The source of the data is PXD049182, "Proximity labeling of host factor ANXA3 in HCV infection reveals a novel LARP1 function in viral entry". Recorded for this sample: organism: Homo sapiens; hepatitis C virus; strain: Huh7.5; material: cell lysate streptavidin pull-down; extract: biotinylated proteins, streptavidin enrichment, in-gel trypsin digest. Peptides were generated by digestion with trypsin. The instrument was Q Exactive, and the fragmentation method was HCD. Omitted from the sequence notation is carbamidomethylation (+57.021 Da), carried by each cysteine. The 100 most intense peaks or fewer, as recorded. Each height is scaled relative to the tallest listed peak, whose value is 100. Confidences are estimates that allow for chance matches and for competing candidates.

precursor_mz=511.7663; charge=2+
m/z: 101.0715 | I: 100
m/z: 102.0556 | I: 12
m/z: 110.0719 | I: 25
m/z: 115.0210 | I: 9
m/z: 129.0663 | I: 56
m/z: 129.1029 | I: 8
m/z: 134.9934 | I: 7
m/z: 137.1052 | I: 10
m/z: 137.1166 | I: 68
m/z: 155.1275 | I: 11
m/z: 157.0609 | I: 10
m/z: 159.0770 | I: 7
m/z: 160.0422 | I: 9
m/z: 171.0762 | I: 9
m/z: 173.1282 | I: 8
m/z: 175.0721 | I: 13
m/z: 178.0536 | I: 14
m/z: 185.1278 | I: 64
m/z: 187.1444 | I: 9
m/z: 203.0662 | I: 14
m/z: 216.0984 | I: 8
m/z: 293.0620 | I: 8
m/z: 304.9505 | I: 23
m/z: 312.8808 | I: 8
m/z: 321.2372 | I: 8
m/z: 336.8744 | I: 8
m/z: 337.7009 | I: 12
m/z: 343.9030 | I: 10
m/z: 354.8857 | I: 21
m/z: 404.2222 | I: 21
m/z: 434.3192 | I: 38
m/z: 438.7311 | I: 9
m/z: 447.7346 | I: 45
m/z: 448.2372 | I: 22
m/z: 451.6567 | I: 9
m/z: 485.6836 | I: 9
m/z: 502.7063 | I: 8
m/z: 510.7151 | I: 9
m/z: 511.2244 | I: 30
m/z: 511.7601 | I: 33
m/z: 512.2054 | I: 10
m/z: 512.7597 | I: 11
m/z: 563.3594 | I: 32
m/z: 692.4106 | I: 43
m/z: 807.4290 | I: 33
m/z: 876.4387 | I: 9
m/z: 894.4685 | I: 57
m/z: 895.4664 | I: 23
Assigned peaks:
- 185.1278: y1 +R[Label:13C(6)15N(4)]
- 321.2372: y2 +K[Label:13C(6)15N(2)]
- 434.3192: y3 +I
- 563.3594: y4 +E
- 692.4106: y5 +E
- 807.4290: y6 +D
- 404.2222: y6^2
- 894.4685: y7 +S
- 447.7346: y7^2
- 129.0663: b2 +GA
- 216.0984: b3 +S
- 337.7009: y5-H2O^2
- 876.4387: y7-H2O
- 438.7311: y7-H2O^2
- 101.0715: a2
- 159.0770: int AS
- 175.0721: int SD-CO
- 203.0662: int SD
- 102.0556: imm E
- 448.2372: y7^2 13C
- 895.4664: y7 13C
Top candidate: GASDEEIK[Label:13C(6)15N(2)]R[Label:13C(6)15N(4)], 99%
Mods: a heavy SILAC label on K8 and a heavy SILAC label on R9; Chemical formula: C28[13C]12H69N7[15N]6O17; Calculated monoisotopic mass: 1021.5159 Da; Precursor neutral mass: 1021.518 Da; Residues the ladder does not order: G1-A2